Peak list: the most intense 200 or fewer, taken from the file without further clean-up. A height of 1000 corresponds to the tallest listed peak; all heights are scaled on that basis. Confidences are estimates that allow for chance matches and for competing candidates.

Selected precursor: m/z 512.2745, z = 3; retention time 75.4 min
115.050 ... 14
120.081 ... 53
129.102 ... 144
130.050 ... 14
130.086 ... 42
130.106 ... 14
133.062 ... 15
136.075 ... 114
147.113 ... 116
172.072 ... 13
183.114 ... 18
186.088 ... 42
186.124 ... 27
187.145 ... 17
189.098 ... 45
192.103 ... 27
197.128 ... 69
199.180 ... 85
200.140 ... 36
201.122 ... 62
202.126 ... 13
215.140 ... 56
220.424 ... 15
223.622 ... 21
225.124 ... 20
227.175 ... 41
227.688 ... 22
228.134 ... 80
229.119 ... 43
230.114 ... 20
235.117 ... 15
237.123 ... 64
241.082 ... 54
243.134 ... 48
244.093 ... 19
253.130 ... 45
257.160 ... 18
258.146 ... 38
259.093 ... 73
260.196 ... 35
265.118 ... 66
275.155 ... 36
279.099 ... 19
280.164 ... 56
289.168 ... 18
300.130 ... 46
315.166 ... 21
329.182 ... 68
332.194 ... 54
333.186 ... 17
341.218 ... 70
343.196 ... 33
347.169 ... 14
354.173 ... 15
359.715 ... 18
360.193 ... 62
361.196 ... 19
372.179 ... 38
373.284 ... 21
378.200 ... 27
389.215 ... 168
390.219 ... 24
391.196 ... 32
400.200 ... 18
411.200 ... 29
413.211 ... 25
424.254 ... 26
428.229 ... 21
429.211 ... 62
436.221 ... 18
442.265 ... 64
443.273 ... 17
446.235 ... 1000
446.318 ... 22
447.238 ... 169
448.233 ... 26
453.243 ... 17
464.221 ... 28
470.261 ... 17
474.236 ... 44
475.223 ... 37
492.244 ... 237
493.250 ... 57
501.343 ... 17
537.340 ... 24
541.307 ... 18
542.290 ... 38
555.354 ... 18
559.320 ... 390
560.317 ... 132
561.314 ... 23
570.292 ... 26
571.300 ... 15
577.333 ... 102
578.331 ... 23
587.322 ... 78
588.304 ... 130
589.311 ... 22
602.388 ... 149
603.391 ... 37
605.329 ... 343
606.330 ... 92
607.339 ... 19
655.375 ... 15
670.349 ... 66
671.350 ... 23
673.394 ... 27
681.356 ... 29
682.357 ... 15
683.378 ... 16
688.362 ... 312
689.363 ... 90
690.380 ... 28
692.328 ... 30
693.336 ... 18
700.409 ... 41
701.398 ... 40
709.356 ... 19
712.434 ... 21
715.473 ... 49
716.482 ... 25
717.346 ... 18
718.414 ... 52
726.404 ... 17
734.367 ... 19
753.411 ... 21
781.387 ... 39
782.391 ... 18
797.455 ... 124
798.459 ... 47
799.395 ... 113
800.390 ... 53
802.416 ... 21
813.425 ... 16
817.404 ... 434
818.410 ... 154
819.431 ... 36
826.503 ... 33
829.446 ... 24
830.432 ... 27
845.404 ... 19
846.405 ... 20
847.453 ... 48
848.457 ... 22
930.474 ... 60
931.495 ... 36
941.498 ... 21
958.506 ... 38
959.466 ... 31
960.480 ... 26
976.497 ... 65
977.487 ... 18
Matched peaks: 147.113 -> y1 +K, 332.194 -> y3 +GQ, 389.215 -> y4 +G, 446.235 -> y5 +G, 223.622 -> y5^2, 559.320 -> y6 +I, 280.164 -> y6^2, 688.362 -> y7 +E, 817.404 -> y8 +E, 265.118 -> b2 +YT, 378.200 -> b3 +L, 492.244 -> b4 +N, 605.329 -> b5 +I, 718.414 -> b6 +L, 847.453 -> b7 +E, 976.497 -> b8 +E, 129.102 -> y1-18, 130.086 -> y1-17, 257.160 -> y2-18, 258.146 -> y2-17, 315.166 -> y3-17, 429.211 -> y5-17, 542.290 -> y6-17, 670.349 -> y7-18, 799.395 -> y8-18, 400.200 -> y8-18^2, 360.193 -> b3-18, 474.236 -> b4-18, 475.223 -> b4-17, 587.322 -> b5-18, 588.304 -> b5-17, 700.409 -> b6-18, 829.446 -> b7-18, 830.432 -> b7-17, 959.466 -> b8-17, 237.123 -> a2, 577.333 -> a5, 115.050 -> int(GG), 172.072 -> int(GGG), 186.088 -> int(GQ), 187.145 -> int(TL-28), 197.128 -> int(TL-18), 199.180 -> int(IL-28), 200.140 -> int(LN-28), 215.140 -> int(TL), 225.124 -> int(LE-18), 227.175 -> int(IL), 228.134 -> int(LN), 241.082 -> int(EE-18), 243.134 -> int(LE), 259.093 -> int(EE), 300.130 -> int(GGGQ), 329.182 -> int(TLN), 341.218 -> int(LNI), 372.179 -> int(LEE), 442.265 -> int(TLNI), 470.261 -> int(NILE), 136.075 -> Imm-Y, 130.106 -> y1-18 iso1, 361.196 -> b3-18 iso1, 390.219 -> y4 iso1, 443.273 -> int(TLNI) iso1, 447.238 -> y5 iso1, 493.250 -> b4 iso1, 589.311 -> b5-17 iso1, 606.330 -> b5 iso1, 671.350 -> y7-18 iso1, 689.363 -> y7 iso1, 818.410 -> y8 iso1, 848.457 -> b7 iso1
Proposed peptide: YTLNILEEIGGGQK
Certainty: near certain
Lower-ranked matches: none
Calculated mass: 1533.8039 Da | Precursor error: -1.4 ppm | Explained intensity: 72% | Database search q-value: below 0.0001 | Source protein: Plastin-2 (LCP1, P13796) | Taxon: Homo sapiens | Measured neutral mass: 1533.802 Da

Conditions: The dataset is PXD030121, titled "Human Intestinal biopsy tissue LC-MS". Sampled organism(s): Homo sapiens. Recorded for this sample: material: colon biopsy tissue; clinical group: severe ulcerative colitis; treatment: none (no infliximab history). Protein digestion was performed with trypsin. Instrument = Orbitrap Exploris 480; fragmentation = HCD.